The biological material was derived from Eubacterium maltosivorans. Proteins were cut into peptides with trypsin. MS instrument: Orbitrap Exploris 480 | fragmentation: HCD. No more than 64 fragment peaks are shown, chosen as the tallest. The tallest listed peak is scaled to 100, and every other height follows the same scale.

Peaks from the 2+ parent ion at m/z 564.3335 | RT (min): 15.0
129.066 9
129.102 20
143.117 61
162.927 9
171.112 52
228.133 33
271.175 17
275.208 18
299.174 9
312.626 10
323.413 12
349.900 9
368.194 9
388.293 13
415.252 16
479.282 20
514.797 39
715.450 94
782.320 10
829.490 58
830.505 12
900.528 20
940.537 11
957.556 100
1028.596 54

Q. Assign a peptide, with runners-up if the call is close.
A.
#1 VAGANPMVLKK - secure, 99%

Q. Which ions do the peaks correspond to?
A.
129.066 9 internal AG
129.102 20 y(1)-18
143.117 61 a(2)
162.927 9 unassigned
171.112 52 b(2)
228.133 33 b(3)
271.175 17 a(4)
275.208 18 y(2)
299.174 9 b(4)
312.626 10 unassigned
323.413 12 unassigned
349.900 9 unassigned
368.194 9 unassigned
388.293 13 y(3)
415.252 16 y(7)(2+)
479.282 20 y(9)(2+)
514.797 39 y(10)(2+)
715.450 94 y(6)
782.320 10 unassigned
829.490 58 y(7)
830.505 12 unassigned
900.528 20 y(8)
940.537 11 y(9)-17
957.556 100 y(9)
1028.596 54 y(10)

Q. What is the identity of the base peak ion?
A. m/z 957.556 = y(9); the last 9 residues (GANPMVLKK), charge 1+.

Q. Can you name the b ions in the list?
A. b2, b3 and b4.

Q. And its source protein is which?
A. Chaperonin GroEL (groL, A0A4P9CBZ7), residues 107 to 117.